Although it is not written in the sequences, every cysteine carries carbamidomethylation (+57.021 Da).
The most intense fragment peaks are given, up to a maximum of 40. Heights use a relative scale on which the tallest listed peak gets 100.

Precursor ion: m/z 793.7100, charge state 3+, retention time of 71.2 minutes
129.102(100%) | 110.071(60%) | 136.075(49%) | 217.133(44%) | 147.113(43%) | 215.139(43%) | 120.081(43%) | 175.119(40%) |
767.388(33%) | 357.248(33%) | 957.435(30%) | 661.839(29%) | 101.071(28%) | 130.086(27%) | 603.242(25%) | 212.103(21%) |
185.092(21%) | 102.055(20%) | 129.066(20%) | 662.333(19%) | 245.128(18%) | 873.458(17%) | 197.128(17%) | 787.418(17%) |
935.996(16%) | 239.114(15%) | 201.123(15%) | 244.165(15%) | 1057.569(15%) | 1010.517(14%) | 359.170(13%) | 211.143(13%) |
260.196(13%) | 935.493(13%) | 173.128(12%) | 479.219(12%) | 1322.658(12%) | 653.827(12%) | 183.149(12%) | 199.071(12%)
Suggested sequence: EIPFN[+0.9840]EDPNPNTHSSGPSTPLK, probability 75%; or EIPFNEDPNPNTHSSGPSTPLK via the M+1 peak, probability 10%
Organism: Homo sapiens; Measured neutral mass: 2378.108 Da
Fragment annotation (first sequence):
129.102(100%) = y1-H2O | 110.071(60%) = H immonium | 136.075(49%) = ? | 217.133(44%) = ? | 147.113(43%) = y1 | 215.139(43%) = a2 | 120.081(43%) = F immonium | 175.119(40%) = ? |
767.388(33%) = y15++ | 357.248(33%) = y3 | 957.435(30%) = ? | 661.839(29%) = y13++ | 101.071(28%) = ? | 130.086(27%) = y1-NH3 | 603.242(25%) = ? | 212.103(21%) = ? |
185.092(21%) = ? | 102.055(20%) = a1 | 129.066(20%) = ? | 662.333(19%) = ? | 245.128(18%) = ? | 873.458(17%) = y9 | 197.128(17%) = ? | 787.418(17%) = ? |
935.996(16%) = ? | 239.114(15%) = ? | 201.123(15%) = ? | 244.165(15%) = ? | 1057.569(15%) = ? | 1010.517(14%) = y10 | 359.170(13%) = ? | 211.143(13%) = ? |
260.196(13%) = y2 | 935.493(13%) = ? | 173.128(12%) = ? | 479.219(12%) = ? | 1322.658(12%) = y13 | 653.827(12%) = ? | 183.149(12%) = ? | 199.071(12%) = ?

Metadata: Biological source: Homo sapiens. Sample conditions: strain: ZR-75-1; material: cultured breast cancer cells; health: breast carcinoma cell line; method: label-free LC-MS/MS, Q Exactive. Digestion enzyme: trypsin. Peptide fragmentation: HCD.